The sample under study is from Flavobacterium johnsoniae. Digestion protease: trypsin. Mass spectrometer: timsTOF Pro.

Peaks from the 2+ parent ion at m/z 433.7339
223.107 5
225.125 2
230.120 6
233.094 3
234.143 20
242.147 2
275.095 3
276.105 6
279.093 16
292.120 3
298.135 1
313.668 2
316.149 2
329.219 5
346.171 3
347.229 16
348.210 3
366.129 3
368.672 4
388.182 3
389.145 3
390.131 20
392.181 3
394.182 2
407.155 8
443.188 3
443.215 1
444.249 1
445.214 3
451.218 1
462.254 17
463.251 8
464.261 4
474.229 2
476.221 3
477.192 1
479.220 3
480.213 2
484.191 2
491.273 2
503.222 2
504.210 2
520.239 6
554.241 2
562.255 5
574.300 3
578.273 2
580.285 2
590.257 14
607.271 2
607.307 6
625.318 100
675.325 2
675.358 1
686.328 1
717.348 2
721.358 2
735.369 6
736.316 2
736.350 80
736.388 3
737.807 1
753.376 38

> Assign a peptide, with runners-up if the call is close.
1. LQYDLSK - 0.99

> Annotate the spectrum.
m/z 625.318: y5+
m/z 736.350: y6-NH3+
m/z 753.376: y6+
m/z 234.143: y2+
m/z 462.254: y4+
m/z 347.229: y3+
m/z 407.155: internal QYD
m/z 735.369: y6-H2O+
m/z 520.239: b4+
m/z 607.307: y5-H2O+
m/z 329.219: y3-H2O+
m/z 392.181: internal YDL
m/z 388.182: b3-NH3+
m/z 242.147: b2+
m/z 225.125: b2-NH3+
m/z 316.149: internal DLS
m/z 444.249: y4-H2O+

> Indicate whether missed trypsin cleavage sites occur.
There are none.